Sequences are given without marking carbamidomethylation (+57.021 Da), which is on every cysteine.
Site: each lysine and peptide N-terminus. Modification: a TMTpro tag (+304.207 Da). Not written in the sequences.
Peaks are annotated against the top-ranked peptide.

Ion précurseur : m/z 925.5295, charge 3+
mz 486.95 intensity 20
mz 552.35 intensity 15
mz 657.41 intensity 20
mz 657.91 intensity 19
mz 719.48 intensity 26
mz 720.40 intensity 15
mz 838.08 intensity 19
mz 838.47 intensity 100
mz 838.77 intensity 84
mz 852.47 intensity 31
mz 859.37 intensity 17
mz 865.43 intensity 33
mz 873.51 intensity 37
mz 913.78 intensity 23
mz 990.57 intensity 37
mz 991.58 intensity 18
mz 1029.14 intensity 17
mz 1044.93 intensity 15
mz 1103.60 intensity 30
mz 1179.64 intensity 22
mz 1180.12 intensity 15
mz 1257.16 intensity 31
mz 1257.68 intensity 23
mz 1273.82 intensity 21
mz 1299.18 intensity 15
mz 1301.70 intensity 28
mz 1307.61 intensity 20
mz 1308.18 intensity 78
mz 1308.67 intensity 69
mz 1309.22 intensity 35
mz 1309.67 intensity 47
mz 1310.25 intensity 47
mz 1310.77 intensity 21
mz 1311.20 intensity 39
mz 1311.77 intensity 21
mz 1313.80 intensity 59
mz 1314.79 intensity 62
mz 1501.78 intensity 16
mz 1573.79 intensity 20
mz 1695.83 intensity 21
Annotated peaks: 1313.80 -> y8 | 657.41 -> y8^2+ | 1501.78 -> y10 +ST | 1179.64 -> y18^2+ | 719.48 -> b3 +LWD | 990.57 -> b6 +GTL | 1103.60 -> b7 +L | 1273.82 -> b9 +VA | 720.40 -> b3 isotope | 991.58 -> b6 isotope
Possible sequences:
1. LWDGTLLVASTPGFYEIKR (0.90)
PTMs: only the fixed ones
Formula: C118[13C]14H206N26[15N]4O34
Share of listed intensity explained: 21%
Bond coverage: 6 of 18
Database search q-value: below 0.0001
Protein: Uncharacterized protein (KY5_2764c, A0A291Q836)
Protein positions: 188-206
Precursor neutral mass: 2773.567 Da
Order not fixed by the main ion series: W2-D3, G4-L6, V8-A9, S10-T11, P12-R19

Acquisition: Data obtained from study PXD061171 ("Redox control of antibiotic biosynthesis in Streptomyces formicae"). Material from Streptomyces formicae was analysed. Sample conditions: material: whole-cell biomass; medium: SFM agar; time: 5 days growth. The sample was digested using trypsin. Spectra were acquired by CID fragmentation; the instrument was Orbitrap Eclipse. Low-resolution MS/MS; allow 0.5 m/z on fragment masses.